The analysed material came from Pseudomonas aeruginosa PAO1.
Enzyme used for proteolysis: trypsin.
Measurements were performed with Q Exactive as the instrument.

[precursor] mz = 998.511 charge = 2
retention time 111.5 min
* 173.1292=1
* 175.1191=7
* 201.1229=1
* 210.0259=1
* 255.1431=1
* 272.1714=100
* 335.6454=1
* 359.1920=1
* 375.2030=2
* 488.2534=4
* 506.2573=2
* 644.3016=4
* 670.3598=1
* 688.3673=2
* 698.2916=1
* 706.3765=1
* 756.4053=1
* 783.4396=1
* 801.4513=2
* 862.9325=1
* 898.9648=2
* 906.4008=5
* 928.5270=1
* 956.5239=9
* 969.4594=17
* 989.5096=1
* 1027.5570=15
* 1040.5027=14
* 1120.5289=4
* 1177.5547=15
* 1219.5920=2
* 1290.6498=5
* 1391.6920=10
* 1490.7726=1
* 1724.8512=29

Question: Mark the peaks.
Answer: 175.1191 is y1 +R, 272.1714 is y2 +P, 644.3016 is y6, 969.4594 is y9 +PVE, 1040.5027 is y10 +A, 1177.5547 is y11 +H, 1290.6498 is y12 +L, 1391.6920 is y13 +T, 1490.7726 is y14 +V, 201.1229 is b2 +SL, 359.1920 is b4 +AS, 506.2573 is b5 +F, 706.3765 is b7 +VT, 956.5239 is b9 +LH, 1027.5570 is b10 +A, 1724.8512 is b17, 862.9325 is b17(2+), 255.1431 is y2-17, 488.2534 is b5-18, 688.3673 is b7-18, 801.4513 is b8-18, 173.1292 is a2, 928.5270 is a9, 989.5096 is p-18(2+)

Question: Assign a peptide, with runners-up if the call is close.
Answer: SLASFVTLHAPVEAGEDPR (almost certain)

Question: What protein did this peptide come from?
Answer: Pyochelin synthetase PchF (pchF, Q9HWG4), residues 949 to 967.

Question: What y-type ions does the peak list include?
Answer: y1, y2, y6, y9, y10, y11, y12, y13 and y14.